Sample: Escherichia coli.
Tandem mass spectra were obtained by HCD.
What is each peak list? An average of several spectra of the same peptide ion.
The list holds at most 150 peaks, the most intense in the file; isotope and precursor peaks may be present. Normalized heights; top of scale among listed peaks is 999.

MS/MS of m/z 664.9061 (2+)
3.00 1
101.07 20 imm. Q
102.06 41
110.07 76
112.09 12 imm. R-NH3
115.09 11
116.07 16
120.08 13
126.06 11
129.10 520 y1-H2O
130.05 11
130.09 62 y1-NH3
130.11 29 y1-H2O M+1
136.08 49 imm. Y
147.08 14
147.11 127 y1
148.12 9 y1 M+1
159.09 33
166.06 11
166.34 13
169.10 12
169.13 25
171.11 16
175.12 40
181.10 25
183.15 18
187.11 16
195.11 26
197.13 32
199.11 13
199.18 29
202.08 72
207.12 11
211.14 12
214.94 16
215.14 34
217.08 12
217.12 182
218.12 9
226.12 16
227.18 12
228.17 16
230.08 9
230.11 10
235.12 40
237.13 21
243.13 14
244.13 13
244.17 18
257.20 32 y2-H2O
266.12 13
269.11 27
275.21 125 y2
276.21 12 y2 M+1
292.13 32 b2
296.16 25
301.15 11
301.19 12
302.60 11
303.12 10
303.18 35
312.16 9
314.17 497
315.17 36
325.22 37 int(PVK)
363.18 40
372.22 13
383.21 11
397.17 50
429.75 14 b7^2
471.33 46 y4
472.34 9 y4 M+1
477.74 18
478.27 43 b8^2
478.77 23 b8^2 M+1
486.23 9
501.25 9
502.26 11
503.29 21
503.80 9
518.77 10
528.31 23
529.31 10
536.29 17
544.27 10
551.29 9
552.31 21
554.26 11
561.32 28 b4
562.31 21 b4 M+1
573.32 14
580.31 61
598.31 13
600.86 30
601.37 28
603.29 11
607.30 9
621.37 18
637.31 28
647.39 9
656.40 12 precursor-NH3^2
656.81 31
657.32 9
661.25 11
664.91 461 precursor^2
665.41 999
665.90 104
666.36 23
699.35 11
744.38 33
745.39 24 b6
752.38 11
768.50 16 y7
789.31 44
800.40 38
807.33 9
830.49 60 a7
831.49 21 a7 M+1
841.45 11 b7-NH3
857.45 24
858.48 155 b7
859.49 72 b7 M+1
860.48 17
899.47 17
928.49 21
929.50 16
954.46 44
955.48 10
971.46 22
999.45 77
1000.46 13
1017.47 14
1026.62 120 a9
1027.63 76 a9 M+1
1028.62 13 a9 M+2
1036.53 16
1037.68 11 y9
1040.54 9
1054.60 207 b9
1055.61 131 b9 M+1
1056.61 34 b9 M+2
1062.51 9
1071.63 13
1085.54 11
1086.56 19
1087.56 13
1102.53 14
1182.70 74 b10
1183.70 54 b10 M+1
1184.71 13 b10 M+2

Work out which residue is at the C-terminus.
K, that is, lysine.

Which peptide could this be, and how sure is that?
YQLRPSLPVKK
Estimated probability: 0.99
Competing matches: -

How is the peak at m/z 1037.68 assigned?
m/z 1037.68, ion y9, the last 9 residues (LRPSLPVKK), charge 1+.

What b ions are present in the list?
b2, b4, b6, b7, b8, b9 and b10.

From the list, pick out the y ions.
y1, y2, y4, y7 and y9.